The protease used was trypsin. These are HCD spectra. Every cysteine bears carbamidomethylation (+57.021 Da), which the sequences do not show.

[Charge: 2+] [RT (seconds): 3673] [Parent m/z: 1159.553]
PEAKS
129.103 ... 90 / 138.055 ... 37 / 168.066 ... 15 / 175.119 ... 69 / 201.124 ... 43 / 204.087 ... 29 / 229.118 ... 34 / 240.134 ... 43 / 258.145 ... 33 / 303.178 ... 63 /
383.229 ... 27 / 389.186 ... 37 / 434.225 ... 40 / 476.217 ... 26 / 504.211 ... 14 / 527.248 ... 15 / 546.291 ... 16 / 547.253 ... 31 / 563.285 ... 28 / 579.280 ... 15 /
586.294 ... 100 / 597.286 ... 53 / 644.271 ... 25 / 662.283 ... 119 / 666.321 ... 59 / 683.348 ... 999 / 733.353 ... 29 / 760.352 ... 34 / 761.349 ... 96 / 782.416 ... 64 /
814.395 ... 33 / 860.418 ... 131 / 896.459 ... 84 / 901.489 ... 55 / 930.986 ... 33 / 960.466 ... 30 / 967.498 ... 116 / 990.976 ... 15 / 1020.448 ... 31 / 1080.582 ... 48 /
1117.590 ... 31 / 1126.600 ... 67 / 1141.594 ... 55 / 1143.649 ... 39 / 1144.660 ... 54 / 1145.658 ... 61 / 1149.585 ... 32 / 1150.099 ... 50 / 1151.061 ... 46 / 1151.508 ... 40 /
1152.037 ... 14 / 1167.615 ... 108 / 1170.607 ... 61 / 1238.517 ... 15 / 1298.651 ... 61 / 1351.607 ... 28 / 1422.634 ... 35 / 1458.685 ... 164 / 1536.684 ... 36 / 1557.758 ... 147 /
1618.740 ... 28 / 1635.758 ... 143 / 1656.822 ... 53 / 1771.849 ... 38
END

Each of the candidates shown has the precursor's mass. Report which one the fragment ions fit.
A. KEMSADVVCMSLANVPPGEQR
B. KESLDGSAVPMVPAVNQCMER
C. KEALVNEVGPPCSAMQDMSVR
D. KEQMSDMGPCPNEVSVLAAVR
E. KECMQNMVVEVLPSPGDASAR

Which one? A, KEMSADVVCMSLANVPPGEQR.

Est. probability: 0.99
Interpreted peaks: 175.119 is y1, 201.124 is internal SL, 240.134 is b2-H2O, 258.145 is b2, 303.178 is y2, 389.186 is b3, 476.217 is b4, 547.253 is b5, 586.294 is y5, 644.271 is b6-H2O, 662.283 is b6, 666.321 is y6-NH3, 683.348 is y6, 733.353 is a7, 761.349 is b7, 782.416 is y7, 860.418 is b8, 896.459 is y8, 967.498 is y9, 1020.448 is b9, 1080.582 is y10, 1167.615 is y11, 1238.517 is b11, 1298.651 is y12, 1351.607 is b12, 1422.634 is b13, 1458.685 is y13, 1536.684 is b14, 1557.758 is y14, 1618.740 is b15-NH3, 1635.758 is b15, 1656.822 is y15, 1771.849 is y16